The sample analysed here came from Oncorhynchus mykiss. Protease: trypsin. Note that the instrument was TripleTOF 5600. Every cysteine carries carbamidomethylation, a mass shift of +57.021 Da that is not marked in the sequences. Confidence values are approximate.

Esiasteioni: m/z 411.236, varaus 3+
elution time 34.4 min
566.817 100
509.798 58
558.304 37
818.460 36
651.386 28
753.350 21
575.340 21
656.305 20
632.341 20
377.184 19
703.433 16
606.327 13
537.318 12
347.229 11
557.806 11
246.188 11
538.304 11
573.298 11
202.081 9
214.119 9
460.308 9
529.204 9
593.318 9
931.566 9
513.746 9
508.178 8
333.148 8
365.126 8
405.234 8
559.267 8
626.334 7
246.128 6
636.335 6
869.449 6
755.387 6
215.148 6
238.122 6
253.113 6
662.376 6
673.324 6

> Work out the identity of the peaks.
347.229: y3, 460.308: y4, 575.340: y5, 703.433: y6, 818.460: y7, 509.798: y9(2+), 566.817: y10(2+), 214.119: b2, 558.304: y5-NH3, 557.806: y10-H2O(2+), 405.234: parent-H2O(3+), 202.081: int. NS

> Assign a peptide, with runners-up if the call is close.
VNSIDKDLTVK (0.99)